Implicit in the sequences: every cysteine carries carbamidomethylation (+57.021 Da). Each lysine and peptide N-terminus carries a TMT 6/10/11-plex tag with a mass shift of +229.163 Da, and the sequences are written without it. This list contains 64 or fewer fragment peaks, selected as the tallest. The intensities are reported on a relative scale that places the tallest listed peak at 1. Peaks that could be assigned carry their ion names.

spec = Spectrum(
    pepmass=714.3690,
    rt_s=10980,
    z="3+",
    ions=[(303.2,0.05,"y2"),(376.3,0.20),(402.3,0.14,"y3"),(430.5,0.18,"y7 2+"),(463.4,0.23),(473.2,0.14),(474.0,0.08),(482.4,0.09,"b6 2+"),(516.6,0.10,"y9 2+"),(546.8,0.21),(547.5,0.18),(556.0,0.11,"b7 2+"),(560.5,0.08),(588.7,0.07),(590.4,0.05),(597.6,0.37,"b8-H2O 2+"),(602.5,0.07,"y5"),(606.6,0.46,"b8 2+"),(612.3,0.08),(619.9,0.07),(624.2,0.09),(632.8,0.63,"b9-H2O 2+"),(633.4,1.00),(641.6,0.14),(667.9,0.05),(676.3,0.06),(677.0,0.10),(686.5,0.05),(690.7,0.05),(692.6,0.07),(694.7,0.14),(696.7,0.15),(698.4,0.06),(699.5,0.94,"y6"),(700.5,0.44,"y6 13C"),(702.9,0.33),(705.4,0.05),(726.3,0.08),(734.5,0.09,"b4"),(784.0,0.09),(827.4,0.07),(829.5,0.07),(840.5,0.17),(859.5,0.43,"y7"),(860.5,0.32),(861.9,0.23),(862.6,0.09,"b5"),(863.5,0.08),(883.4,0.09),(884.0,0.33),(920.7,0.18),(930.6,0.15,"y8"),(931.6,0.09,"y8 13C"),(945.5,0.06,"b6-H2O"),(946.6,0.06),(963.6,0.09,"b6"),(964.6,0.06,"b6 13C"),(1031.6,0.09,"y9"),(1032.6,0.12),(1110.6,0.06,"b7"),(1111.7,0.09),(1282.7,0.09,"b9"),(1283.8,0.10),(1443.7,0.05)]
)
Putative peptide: EDLFQTFTACPSLVQR
Conf.: 0.99
Elemental formula: C92[13C]4H150N23[15N]O29S
Theoretical neutral mass: 2140.0826 Da
Precursor error: +1.2 ppm
Cleavages seen: 10 of 15
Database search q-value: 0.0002
Protein match: Inactive tyrosine-protein kinase PEAK1 (PEAK1, Q9H792)
Protein positions: 1672-1687

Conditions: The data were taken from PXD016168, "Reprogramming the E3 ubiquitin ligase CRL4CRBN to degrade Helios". The biological source of the sample is Homo sapiens. Recorded for this sample: run type: fraction series; strain: Jurkat; material: cells; health: T-cell acute lymphoblastic leukemia cell line; time: 4 hours; tmt channels: vehicle (DMSO) x3, ALV1 1 µM, ALV2 1 µM; fraction: 21. Proteins were proteolysed with trypsin. The spectra come from Orbitrap Fusion Lumos, and fragmentation was by CID. Fragments were measured at unit resolution, so match them within 0.5 m/z.